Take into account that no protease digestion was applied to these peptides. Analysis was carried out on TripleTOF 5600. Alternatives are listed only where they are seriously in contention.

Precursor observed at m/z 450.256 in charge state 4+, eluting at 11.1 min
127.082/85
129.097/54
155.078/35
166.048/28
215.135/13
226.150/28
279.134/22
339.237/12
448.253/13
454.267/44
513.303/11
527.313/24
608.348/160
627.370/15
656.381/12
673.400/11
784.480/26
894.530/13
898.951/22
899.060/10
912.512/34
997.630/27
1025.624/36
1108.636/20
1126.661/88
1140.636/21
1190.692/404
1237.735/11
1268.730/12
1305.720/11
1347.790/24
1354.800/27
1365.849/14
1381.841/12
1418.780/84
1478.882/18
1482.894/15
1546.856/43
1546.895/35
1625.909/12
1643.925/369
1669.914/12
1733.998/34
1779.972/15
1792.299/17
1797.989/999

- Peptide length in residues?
  It contains 15 residues.

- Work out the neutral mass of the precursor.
  M = (m/z − 1.00728) × 4 = 1796.995 Da.

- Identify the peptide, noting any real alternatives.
  GPPKLDIRKEEKQIM[Oxidation]
Probability correct: 98%

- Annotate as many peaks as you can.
  127.082 is a2+ | 155.078 is b2+ | 166.048 is y1+ | 279.134 is y2+ | 339.237 is internal-PKL | 454.267 is internal-PKLD | 608.348 is b6+ | 1126.661 is y9-CH4SO+ | 1190.692 is y9+ | 1305.720 is y10+ | 1418.780 is y11+ | 1546.856 is y12+ | 1625.909 is y13-H2O+ | 1643.925 is y13+ | 1797.989 is p+